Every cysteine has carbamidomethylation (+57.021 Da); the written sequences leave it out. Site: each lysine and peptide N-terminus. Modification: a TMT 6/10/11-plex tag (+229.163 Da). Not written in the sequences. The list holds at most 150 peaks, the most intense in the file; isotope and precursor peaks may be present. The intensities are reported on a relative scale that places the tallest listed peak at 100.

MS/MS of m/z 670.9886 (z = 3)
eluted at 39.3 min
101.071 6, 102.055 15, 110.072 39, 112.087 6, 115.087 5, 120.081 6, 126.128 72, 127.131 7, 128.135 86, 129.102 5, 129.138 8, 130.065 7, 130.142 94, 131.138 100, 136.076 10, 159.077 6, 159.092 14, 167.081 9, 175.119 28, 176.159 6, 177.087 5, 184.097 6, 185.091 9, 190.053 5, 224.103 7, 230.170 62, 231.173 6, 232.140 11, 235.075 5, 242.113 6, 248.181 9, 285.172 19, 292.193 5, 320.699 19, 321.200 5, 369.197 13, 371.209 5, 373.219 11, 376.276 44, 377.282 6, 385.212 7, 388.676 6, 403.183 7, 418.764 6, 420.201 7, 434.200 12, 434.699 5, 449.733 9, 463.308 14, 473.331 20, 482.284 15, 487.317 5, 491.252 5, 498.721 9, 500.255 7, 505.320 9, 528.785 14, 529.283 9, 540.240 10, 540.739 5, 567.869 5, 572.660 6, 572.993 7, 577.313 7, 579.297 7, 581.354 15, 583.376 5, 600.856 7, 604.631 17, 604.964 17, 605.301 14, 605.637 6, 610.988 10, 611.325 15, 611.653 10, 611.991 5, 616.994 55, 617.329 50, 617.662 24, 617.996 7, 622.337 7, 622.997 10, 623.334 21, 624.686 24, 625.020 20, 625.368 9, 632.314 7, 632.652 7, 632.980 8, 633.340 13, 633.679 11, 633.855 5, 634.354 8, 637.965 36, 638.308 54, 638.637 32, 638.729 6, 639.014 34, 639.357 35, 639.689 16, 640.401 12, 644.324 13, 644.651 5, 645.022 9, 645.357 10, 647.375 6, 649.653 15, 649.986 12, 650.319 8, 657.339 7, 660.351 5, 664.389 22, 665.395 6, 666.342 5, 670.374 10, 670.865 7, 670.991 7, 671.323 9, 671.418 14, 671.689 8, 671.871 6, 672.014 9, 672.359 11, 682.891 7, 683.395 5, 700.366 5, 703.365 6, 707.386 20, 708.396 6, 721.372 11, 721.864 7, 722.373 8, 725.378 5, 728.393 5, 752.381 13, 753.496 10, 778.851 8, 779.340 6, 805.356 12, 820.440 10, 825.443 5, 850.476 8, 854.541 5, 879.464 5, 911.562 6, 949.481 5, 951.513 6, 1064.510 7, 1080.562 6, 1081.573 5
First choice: RNS(ph)AEETWM(ox)VIHGR, confident, 99%
PTMs: phosphorylation on S3 and oxidation on M9
Theoretical neutral mass: 2009.9346 Da
Precursor error: +4.7 ppm
Intensity explained: 37%
Cleavages seen: 8 of 13
Precursor neutral mass: 2009.944 Da
Stretches of unproven order: R1-E5, T7-W8
Identified fragments: 131.138 (reporter ion) | 130.142 (reporter ion) | 128.135 (reporter ion) | 126.128 (reporter ion) | 230.170 (whole tag) | 110.072 (immonium H) | 175.119 (y_1) | 664.389 (y_6-CH4SO) | 285.172 (b_3-H3PO4++) | 649.653 (parent-CH4SO+++) | 581.354 (y_5) | 482.284 (y_4) | 102.055 (immonium E) | 159.092 (immonium W) | 369.197 (y_3) | 434.200 (b_5++) | 649.986 (parent-CH4SO+++ 13C) | 232.140 (y_2) | 540.240 (b_7-H2O++) | 498.721 (b_6++) | 449.733 (b_6-H3PO4++) | 129.138 (reporter ion) | 650.319 (parent-CH4SO+++ 13C2) | 127.131 (reporter ion) | 385.212 (b_5-H3PO4++) | 500.255 (b_7-H3PO4++) | 951.513 (y_8-CH4SO) | 112.087 (immonium R-NH3) | 665.395 (y_6-CH4SO 13C) | 1080.562 (y_9-CH4SO) | 231.173 (whole tag 13C) | 434.699 (b_5++ 13C) | 540.739 (b_7-H2O++ 13C) | 728.393 (y_6) | 1081.573 (y_9-CH4SO 13C)

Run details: The sample material stems from Mus musculus. The study maps protein phosphorylation in mouse liver at day 5 after partial hepatectomy, the termination phase of liver regeneration. It compares this with control liver. Samples were TMT-labelled and pooled, fractionated by high-pH reverse-phase chromatography, and phosphopeptides were enriched before LC-MS/MS. Liver lysed in 8 M urea, reduced, alkylated and trypsin-digested. Peptides TMT-labelled and pooled, fractionated by high-pH reverse-phase HPLC into 12 fractions, IMAC phosphopeptide enrichment, then LC-MS/MS on a Q Exactive Plus. Experimental condition: material: liver; extract: phosphopeptides (IMAC enrichment). Peptides were produced with trypsin as the protease. The instrument was Q Exactive Plus, and the fragmentation method was HCD.